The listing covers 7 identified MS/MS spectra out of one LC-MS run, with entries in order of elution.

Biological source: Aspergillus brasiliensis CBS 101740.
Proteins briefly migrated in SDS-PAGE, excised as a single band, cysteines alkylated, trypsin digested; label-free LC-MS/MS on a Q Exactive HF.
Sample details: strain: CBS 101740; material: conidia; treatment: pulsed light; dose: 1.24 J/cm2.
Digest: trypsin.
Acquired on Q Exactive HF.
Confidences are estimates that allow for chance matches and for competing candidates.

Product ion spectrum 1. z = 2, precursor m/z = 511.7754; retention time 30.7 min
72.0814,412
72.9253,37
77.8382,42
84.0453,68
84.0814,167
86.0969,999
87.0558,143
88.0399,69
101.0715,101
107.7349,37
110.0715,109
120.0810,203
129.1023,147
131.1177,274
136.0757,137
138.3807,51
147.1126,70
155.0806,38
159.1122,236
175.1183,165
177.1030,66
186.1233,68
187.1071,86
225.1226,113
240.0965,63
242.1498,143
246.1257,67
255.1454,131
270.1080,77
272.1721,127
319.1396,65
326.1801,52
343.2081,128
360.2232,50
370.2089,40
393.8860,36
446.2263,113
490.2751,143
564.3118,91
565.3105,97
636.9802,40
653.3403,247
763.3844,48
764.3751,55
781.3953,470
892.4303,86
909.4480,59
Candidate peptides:
#1 IQQYFAPR [almost certain]
Mass error: +1.7 ppm
Protein's organism: Aspergillus brasiliensis
Measured neutral mass: 1021.536 Da
Matched peaks:
y1 +R	175.1183
y2 +P	272.1721
y3 +A	343.2081
y4 +F	490.2751
y5 +Y	653.3403
y6 +Q	781.3953
y7 +Q	909.4480
b2 +IQ	242.1498
b3 +Q	370.2089
y2-NH3	255.1454
y3-NH3	326.1801
y6-NH3	764.3751
y7-NH3	892.4303
b2-NH3	225.1226
imm. Q-NH3	84.0453
imm. L/I	86.0969
imm. Q	101.0715
imm. F	120.0810
imm. Y	136.0757

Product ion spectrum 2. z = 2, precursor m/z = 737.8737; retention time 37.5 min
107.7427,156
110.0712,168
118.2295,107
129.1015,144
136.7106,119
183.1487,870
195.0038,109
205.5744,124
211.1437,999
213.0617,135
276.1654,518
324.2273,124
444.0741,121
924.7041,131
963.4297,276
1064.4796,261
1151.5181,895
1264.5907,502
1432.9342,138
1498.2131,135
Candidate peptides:
#1 PLISTTEVNEDTR [highly likely]
Mass error: +1.2 ppm
Protein's organism: Aspergillus brasiliensis
Measured neutral mass: 1473.733 Da
Matched peaks:
y2 +TR	276.1654
y8	963.4297
y9 +T	1064.4796
y10 +S	1151.5181
y11 +I	1264.5907
b2 +PL	211.1437
b3 +I	324.2273
a2	183.1487

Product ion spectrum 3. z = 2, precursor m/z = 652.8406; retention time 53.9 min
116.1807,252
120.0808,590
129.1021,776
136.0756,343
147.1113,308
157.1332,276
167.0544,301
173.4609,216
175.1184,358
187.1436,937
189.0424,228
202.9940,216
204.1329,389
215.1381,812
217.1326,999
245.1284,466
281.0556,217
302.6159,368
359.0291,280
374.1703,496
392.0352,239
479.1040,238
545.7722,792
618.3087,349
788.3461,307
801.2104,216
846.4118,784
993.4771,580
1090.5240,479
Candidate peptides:
#1 ITPFEVDEAVGK [almost certain]
Mass error: +0.5 ppm
Protein's organism: Aspergillus brasiliensis
Measured neutral mass: 1303.667 Da
Matched peaks:
y1 +K	147.1113
y2 +G	204.1329
y6	618.3087
y8 +EV	846.4118
y9 +F	993.4771
y10 +P	1090.5240
y10(2+)	545.7722
b2 +IT	215.1381
y1-H2O	129.1021
a2	187.1436
int(PF-CO)	217.1326
int(PF)	245.1284
int(PFE)	374.1703
imm. F	120.0808

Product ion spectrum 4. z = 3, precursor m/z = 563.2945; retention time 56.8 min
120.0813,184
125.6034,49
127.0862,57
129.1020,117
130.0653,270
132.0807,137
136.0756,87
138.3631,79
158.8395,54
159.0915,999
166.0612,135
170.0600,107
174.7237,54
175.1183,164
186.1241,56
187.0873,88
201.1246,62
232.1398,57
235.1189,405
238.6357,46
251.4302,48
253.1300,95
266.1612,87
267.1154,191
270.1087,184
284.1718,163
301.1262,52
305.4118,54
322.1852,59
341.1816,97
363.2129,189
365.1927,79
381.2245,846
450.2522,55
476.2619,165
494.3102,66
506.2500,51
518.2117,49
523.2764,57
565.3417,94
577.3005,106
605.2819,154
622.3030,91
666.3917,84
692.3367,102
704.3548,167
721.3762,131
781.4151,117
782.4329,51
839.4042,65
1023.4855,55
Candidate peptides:
#1 WNLHAVWDTAIPHK [almost certain]
Mass error: -0.8 ppm
Protein's organism: Aspergillus brasiliensis
Measured neutral mass: 1686.862 Da
Matched peaks:
y2 +HK	284.1718
y3 +P	381.2245
y4 +I	494.3102
y5 +A	565.3417
y6 +T	666.3917
y7 +D	781.4151
b2 +WN	301.1262
b5 +LHA	622.3030
b6 +V	721.3762
y1-H2O	129.1020
y2-H2O	266.1612
y3-H2O	363.2129
b5-NH3	605.2819
b6-NH3	704.3548
int(PH)	235.1189
int(LHA)	322.1852
int(NLH)	365.1927
imm. W	159.0915

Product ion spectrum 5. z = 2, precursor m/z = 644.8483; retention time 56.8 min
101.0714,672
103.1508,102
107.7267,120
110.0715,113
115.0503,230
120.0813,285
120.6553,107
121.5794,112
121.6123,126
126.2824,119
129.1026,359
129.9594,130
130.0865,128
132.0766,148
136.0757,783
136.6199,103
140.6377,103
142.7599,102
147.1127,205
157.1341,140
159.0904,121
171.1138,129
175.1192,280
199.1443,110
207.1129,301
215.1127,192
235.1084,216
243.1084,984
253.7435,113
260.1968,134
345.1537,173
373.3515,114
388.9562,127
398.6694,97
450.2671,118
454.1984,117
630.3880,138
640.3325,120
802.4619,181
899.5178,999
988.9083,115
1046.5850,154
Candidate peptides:
#1 GGQFPTALEGALK [almost certain]
Mass error: -0.2 ppm
Protein's organism: Aspergillus brasiliensis
Measured neutral mass: 1287.682 Da
Matched peaks:
y1 +K	147.1127
y2 +L	260.1968
y6	630.3880
y8 +TA	802.4619
y9 +P	899.5178
y9(2+)	450.2671
y10 +F	1046.5850
b2 +GG	115.0503
b3 +Q	243.1084
y1-H2O	129.1026
y1-NH3	130.0865
a3	215.1127
imm. Q	101.0714
imm. F	120.0813

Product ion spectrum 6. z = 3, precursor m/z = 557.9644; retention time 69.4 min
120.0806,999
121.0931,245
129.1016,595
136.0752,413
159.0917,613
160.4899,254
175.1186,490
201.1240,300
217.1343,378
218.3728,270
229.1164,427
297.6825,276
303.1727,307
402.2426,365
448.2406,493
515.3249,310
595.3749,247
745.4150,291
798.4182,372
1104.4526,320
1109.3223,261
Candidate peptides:
#1 VLDLEVEETELVQR [highly likely]
Mass error: -0.8 ppm
Protein's organism: Aspergillus brasiliensis
Measured neutral mass: 1670.871 Da
Matched peaks:
y1 +R	175.1186
y2 +Q	303.1727
y3 +V	402.2426
y4 +L	515.3249
y6 +TE	745.4150
b7	798.4182

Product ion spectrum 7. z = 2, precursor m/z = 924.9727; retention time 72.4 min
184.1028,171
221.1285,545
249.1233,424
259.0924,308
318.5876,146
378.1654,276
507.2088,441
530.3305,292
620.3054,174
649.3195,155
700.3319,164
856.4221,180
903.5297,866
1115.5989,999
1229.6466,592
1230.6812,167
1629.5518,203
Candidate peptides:
#1 TFEEINPDPYIAAQLK [highly likely]
Mass error: +0.2 ppm
Protein's organism: Aspergillus brasiliensis
Measured neutral mass: 1847.931 Da
Matched peaks:
y5	530.3305
y8 +PYI	903.5297
y10 +PD	1115.5989
y11 +N	1229.6466
b2 +TF	249.1233
b3 +E	378.1654
b4 +E	507.2088
a2	221.1285
int(EE)	259.0924